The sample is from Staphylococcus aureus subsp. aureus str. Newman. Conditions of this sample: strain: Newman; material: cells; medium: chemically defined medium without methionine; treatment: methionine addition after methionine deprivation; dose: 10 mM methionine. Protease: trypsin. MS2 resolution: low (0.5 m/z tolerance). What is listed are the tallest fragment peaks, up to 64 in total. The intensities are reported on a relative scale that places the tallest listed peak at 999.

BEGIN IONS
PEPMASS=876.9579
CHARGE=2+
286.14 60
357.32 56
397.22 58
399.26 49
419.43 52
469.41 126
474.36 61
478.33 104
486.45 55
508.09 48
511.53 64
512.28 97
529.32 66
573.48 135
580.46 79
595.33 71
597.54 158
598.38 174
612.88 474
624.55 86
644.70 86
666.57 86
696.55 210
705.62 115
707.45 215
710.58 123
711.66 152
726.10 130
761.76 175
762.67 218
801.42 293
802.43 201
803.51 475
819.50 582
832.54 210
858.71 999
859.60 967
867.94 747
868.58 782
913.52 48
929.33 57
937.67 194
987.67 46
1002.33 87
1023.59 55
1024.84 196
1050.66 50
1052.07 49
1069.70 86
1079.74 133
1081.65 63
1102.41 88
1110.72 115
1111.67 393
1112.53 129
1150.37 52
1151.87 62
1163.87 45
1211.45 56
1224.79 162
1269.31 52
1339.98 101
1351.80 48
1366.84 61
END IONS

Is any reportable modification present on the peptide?
Yes. On the peptide: a heavy SILAC label on K9 and a heavy SILAC label on R16.

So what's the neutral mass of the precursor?
A neutral mass of 1751.901 Da follows from (m/z − 1.00728) × 2.

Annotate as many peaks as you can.
867.94: parent-18^2+
612.88: y_11^2+
1111.67: y_10
801.42: y_7
762.67: y_14^2+
1024.84: y_9
937.67: y_8
1224.79: y_11
711.66: b_7-18
573.48: y_5
1112.53: y_10 isotope
469.41: y_8^2+ or y_4-17
1339.98: y_12
512.28: b_5-17
624.55: b_6-18
529.32: b_5
511.53: b_5-18
1081.65: b_10
286.14: y_2
397.22: b_4-17
357.32: y_3
486.45: y_4
1163.87: b_11-17

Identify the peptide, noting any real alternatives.
QTIADLSSK[+8.0142]EVSEATR[+10.0083] [0.99]